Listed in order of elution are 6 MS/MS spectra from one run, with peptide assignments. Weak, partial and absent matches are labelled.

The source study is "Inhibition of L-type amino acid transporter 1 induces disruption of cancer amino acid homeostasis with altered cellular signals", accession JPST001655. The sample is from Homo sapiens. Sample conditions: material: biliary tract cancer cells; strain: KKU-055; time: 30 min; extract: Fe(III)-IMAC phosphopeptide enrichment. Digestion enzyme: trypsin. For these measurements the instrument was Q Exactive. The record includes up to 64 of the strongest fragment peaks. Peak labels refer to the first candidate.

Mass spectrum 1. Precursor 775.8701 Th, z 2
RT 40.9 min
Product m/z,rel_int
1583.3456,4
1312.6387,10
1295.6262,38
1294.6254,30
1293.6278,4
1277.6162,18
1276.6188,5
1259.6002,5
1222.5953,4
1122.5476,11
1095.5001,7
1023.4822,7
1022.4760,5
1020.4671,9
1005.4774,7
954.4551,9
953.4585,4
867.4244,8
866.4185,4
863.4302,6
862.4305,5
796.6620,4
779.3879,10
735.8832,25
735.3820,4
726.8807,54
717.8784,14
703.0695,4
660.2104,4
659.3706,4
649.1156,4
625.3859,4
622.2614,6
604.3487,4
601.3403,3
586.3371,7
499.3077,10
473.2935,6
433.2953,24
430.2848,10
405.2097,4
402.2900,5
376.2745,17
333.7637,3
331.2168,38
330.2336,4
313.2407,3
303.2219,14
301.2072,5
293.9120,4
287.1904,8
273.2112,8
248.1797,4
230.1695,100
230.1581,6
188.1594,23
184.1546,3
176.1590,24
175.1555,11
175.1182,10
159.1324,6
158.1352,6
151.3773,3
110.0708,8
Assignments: [(376.2745, "y1 +K(tmt)"), (433.2953, "y2 +G"), (779.3879, "y5 +GC(cam)E"), (866.4185, "y6 +S"), (953.4585, "y7 +S"), (331.2168, "b1 +(tmt)-T"), (430.2848, "b2 +V"), (1022.4760, "y8-H3PO4"), (499.3077, "b3-H3PO4"), (586.3371, "b4-H3PO4"), (303.2219, "a1"), (402.2900, "a2"), (230.1695, "tag ion"), (867.4244, "y6 iso1"), (954.4551, "y7 iso1"), (1023.4822, "y8-H3PO4 iso1")]
What it could be:
- (tmt)-TVS(ph)SSGC(cam)EGK(tmt) at M+1	90%

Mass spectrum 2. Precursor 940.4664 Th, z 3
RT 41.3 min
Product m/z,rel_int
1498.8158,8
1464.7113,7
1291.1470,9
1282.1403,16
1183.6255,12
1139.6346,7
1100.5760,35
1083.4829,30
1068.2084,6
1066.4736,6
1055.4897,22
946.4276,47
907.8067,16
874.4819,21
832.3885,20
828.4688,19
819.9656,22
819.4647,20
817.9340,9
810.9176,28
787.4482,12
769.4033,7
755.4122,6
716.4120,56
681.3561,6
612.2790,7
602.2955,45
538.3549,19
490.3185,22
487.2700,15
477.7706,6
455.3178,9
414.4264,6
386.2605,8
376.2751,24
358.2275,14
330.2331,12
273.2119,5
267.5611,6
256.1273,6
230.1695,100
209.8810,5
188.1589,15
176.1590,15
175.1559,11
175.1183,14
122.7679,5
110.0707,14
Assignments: [(376.2751, "y1 +K(tmt)"), (490.3185, "y2 +N"), (716.4120, "y4 +PE"), (787.4482, "y5 +A"), (874.4819, "y6 +S"), (1100.5760, "y8 +PE"), (358.2275, "b1 +(tmt)-Q"), (487.2700, "b2 +E"), (602.2955, "b3 +D"), (832.3885, "b5 +TE"), (946.4276, "b6 +N"), (1083.4829, "b7 +H"), (769.4033, "b9²⁺ +PK(tmt)"), (819.4647, "y11-H3PO4²⁺"), (810.9176, "b10-H3PO4²⁺"), (330.2331, "a1"), (1055.4897, "a7"), (256.1273, "int. SAP"), (455.3178, "int. PK(tmt)"), (110.0707, "imm. H"), (230.1695, "tag ion"), (819.9656, "y11-H3PO4²⁺ iso1")]
What it could be:
- (tmt)-QEDTENHPK(tmt)T(ph)PESAPENK(tmt) at M+1	99%

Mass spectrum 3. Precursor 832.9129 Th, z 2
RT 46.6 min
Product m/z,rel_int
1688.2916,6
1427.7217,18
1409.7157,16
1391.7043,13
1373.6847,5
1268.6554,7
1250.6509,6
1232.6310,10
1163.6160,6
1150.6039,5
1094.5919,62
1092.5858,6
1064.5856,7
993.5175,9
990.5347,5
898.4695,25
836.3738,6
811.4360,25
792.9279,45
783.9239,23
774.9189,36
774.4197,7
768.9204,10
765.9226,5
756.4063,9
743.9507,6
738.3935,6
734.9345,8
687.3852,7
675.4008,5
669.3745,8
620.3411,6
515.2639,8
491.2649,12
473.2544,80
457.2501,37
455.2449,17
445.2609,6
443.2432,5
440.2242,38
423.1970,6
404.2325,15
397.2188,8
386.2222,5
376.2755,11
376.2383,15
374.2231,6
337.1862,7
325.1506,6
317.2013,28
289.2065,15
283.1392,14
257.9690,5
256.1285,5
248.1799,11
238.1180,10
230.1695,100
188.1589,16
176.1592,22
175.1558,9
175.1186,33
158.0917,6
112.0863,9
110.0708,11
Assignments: [(175.1186, "y1 +R"), (457.2501, "y4 +PGQ"), (811.4360, "y8"), (898.4695, "y9 +S"), (1094.5919, "y11 +PV"), (317.2013, "b1 +(tmt)-S"), (404.2325, "b2 +S"), (158.0917, "y1-NH3"), (440.2242, "y4-NH3"), (397.2188, "y8-H2O²⁺"), (1163.6160, "y12-H3PO4"), (1250.6509, "y13-H3PO4"), (386.2222, "b2-H2O"), (473.2544, "b3-H3PO4"), (669.3745, "b5-H3PO4"), (756.4063, "b6-H3PO4"), (836.3738, "b6-H2O"), (289.2065, "a1"), (376.2383, "a2"), (783.9239, "parent-H3PO4²⁺"), (238.1180, "int. SPA-H2O"), (256.1285, "int. SPA"), (283.1392, "int. PGQ"), (112.0863, "imm. R-NH3"), (230.1695, "tag ion")]
What it could be:
- (tmt)-SSS(ph)PVSPASVPGQR	98%

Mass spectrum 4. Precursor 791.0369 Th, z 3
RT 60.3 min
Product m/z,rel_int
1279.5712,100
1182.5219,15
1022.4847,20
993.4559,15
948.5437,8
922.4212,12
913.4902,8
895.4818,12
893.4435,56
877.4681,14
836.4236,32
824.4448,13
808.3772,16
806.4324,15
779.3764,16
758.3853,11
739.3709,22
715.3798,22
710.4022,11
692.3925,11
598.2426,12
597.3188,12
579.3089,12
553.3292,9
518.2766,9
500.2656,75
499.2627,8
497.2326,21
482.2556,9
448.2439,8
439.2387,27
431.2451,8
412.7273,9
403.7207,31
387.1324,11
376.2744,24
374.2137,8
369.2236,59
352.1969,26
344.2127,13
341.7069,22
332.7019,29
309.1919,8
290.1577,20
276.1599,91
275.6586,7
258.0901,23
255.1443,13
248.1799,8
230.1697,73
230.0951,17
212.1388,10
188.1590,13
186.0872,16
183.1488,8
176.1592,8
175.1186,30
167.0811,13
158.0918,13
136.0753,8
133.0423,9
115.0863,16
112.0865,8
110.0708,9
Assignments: [(175.1186, "y1 +R"), (369.2236, "y3 +PP"), (739.3709, "y7"), (836.4236, "y8 +P"), (893.4435, "y9 +G"), (1022.4847, "y10 +E"), (1182.5219, "y11 +C(cam)"), (1279.5712, "y12 +P"), (344.2127, "b2 +(tmt)-GG"), (431.2451, "b3 +S"), (598.2426, "b4 +S(ph)"), (808.3772, "b6 +PL"), (922.4212, "b7 +N"), (993.4559, "b8 +A"), (158.0918, "y1-NH3"), (255.1443, "y2-NH3"), (352.1969, "y3-NH3"), (500.2656, "b4-H3PO4"), (597.3188, "b5-H3PO4"), (710.4022, "b6-H3PO4"), (824.4448, "b7-H3PO4"), (895.4818, "b8-H3PO4"), (186.0872, "int. NA"), (230.0951, "int. PC(cam)-CO"), (258.0901, "int. PC(cam)"), (387.1324, "int. PC(cam)E"), (112.0865, "imm. R-NH3"), (133.0423, "imm. C(cam)"), (230.1697, "tag ion")]
What it could be:
- (tmt)-GGSS(ph)PLNAVPC(cam)EGPPGSEPPR	98%

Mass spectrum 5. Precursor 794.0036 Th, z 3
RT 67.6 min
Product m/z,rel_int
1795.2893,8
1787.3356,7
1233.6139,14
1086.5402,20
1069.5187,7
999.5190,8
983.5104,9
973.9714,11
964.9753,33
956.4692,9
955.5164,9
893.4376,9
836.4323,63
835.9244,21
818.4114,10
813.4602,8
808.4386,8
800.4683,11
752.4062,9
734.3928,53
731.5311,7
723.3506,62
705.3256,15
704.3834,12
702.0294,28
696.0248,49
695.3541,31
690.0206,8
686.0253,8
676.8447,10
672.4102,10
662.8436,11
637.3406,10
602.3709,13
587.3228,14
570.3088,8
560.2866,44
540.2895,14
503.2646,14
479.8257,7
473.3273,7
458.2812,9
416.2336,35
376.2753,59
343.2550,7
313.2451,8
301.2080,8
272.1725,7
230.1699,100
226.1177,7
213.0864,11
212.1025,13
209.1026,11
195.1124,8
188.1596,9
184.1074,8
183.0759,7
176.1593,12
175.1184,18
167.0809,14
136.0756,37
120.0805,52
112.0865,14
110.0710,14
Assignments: [(175.1184, "y1 +R"), (301.2080, "b1 +(tmt)-A"), (416.2336, "b2 +D"), (503.2646, "b3 +S"), (560.2866, "b4 +G"), (723.3506, "b5 +Y"), (836.4323, "b6 +L"), (983.5104, "b7 +F"), (752.4062, "y7-H3PO4"), (695.3541, "a5"), (808.4386, "a6"), (112.0865, "imm. R-NH3"), (120.0805, "imm. F"), (136.0756, "imm. Y"), (230.1699, "tag ion")]
What it could be:
- (tmt)-ADSGYLFS(ph)GS(ph)RPPSQVS(ph)R	40%
- (tmt)-ADSGYLFS(ph)GS(ph)RPPS(ph)QVSR	25%
- (tmt)-ADSGYLFSGS(ph)RPPS(ph)QVS(ph)R	15%
- (tmt)-ADSGYLFS(ph)GSRPPS(ph)QVS(ph)R	10%
Positional isomers that this scan does not fully resolve.

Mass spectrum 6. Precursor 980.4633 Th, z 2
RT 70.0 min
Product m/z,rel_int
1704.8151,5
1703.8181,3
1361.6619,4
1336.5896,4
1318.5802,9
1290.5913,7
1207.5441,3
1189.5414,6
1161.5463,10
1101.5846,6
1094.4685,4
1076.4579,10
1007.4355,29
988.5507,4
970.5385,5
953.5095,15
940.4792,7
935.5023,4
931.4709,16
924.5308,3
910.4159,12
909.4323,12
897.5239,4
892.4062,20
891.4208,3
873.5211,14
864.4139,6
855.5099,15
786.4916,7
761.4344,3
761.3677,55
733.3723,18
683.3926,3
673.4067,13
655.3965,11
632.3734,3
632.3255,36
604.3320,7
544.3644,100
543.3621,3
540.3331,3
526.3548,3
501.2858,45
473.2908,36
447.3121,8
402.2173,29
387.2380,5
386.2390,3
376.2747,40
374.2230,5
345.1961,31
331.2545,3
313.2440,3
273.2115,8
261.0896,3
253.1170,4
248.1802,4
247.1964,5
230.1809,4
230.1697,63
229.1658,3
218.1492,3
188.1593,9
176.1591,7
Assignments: [(376.2747, "y1 +K(tmt)"), (447.3121, "y2 +A"), (544.3644, "y3 +P"), (673.4067, "y4 +E"), (786.4916, "y5 +I"), (345.1961, "b1 +(tmt)-D"), (402.2173, "b2 +G"), (501.2858, "b3 +V"), (632.3255, "b4 +M"), (761.3677, "b5 +E"), (892.4062, "b6 +M"), (1007.4355, "b7 +N(deam)"), (526.3548, "y3-H2O"), (655.3965, "y4-H2O"), (855.5099, "y6-H3PO4"), (970.5385, "y7-H3PO4"), (1101.5846, "y8-H3PO4"), (1361.6619, "y10-H3PO4"), (1076.4579, "b8-H3PO4"), (1189.5414, "b9-H3PO4"), (1318.5802, "b10-H3PO4"), (374.2230, "a2"), (473.2908, "a3"), (604.3320, "a4"), (733.3723, "a5"), (864.4139, "a6"), (931.4709, "parent-H3PO4²⁺"), (261.0896, "int. ME"), (230.1697, "tag ion")]
What it could be:
- (tmt)-DGVMEMN(deam)S(ph)IEPAK(tmt)	90%